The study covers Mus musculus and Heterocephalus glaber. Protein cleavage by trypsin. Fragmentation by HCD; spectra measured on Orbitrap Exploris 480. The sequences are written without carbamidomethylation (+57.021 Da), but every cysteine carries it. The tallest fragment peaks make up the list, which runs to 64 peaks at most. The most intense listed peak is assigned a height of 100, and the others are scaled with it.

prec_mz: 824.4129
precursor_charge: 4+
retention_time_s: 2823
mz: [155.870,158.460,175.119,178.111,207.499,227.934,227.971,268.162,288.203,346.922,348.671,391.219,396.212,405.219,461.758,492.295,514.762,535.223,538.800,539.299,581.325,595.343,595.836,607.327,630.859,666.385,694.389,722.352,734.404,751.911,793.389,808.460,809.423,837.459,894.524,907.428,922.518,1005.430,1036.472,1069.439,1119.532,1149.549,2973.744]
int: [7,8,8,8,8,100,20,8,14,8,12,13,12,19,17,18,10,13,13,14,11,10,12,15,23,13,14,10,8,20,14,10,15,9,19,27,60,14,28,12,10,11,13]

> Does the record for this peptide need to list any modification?
Yes, the peptide bears oxidation on M20 and deamidation on N27.

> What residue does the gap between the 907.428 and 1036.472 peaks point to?
The step is 129.044; glutamate (E) has residue mass 129.043 and matches it.

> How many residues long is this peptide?
It contains 31 residues.

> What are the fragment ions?
175.119: y(1)+, 288.203: y(2)+, 492.295: y(4)+, 607.327: y(5)+, 722.352: y(6)+, 793.389: y(7)+, 907.428: y(8)+, 1036.472: y(9)+, 1149.549: y(10)+, 348.671: b(6)++, 809.423: b(7)+, 405.219: b(7)++, 922.518: b(8)+, 461.758: b(8)++, 538.800: b(10)++, 595.343: b(11)++, 630.859: b(12)++, 666.385: b(13)++, 751.911: b(15)++, 808.460: b(16)++, 539.299: b(16)+++, 396.212: b(7)-H2O++, 894.524: a(8)+

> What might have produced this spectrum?
SLRDHSLLPGIAAGNIGPNM[Oxidation]DLENADN[Deamidated]GFLR (95%)

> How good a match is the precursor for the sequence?
The calculated value is m/z 824.4097, and the resulting error is +3.8 ppm.

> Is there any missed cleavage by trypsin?
1 missed, following R3.